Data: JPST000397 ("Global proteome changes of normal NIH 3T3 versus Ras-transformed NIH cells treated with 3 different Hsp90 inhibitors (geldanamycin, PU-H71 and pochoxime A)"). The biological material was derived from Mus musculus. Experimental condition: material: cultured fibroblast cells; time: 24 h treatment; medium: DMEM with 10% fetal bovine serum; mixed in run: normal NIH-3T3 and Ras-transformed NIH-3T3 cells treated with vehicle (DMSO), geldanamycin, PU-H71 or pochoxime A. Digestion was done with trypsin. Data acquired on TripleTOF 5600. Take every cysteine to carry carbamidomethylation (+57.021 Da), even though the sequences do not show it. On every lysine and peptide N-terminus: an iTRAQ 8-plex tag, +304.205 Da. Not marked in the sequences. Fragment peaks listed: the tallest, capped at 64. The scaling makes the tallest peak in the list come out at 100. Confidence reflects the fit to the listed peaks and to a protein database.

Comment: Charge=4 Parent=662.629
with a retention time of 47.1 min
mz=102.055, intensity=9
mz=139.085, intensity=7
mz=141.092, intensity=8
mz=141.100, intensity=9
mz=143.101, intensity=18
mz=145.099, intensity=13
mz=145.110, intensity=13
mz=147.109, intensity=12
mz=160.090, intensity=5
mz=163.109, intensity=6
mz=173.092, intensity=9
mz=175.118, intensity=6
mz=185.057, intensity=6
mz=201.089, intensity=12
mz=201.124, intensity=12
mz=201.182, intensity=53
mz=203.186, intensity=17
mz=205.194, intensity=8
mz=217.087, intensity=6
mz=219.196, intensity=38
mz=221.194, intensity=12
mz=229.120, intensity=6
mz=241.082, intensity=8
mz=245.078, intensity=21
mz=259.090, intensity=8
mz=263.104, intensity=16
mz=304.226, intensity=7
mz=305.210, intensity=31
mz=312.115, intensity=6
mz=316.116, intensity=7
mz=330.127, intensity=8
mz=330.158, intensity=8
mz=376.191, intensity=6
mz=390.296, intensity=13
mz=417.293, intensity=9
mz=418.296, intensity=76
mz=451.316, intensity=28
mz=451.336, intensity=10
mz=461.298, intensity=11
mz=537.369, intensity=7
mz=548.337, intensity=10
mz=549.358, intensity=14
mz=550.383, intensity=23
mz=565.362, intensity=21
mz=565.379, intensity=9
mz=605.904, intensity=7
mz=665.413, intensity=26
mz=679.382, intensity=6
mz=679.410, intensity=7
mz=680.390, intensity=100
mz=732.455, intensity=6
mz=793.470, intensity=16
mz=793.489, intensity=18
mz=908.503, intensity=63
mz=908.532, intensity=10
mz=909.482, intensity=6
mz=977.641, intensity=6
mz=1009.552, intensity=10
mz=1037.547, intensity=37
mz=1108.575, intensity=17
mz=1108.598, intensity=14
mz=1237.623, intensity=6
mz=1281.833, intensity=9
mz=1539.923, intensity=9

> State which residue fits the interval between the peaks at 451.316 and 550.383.
The distance between the peaks is 99.067, which fits the residue mass of valine (V), 99.068.

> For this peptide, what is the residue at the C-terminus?
It is lysine (K).

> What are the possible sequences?
IFDIDEAEEAIKDVK [0.99]

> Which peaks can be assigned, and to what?
immonium E (102.055), int(EA-CO) (173.092), int(EA) (201.089), int(DI-CO) (201.124), int(DI) (229.120), int(EE-H2O) (241.082), int(DE) (245.078), int(EE) (259.090), int(FD) (263.104), whole tag (305.210), int(EAE) (330.127), a1 (390.296), b1 (418.296), y1 (451.316), a2 (537.369), int(KD) (548.337), y4++ (549.358), y2 (550.383), b2 (565.362), y5++ (605.904), y3 (665.413), b3 (680.390), int(AIKD) (732.455), b4 (793.470), b5 (908.503), a6 (1009.552), b6 (1037.547), b7 (1108.575), b8 (1237.623), y6 (1281.833), y8 (1539.923)

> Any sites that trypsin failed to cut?
Cleavage was missed after K12, for a total of 1.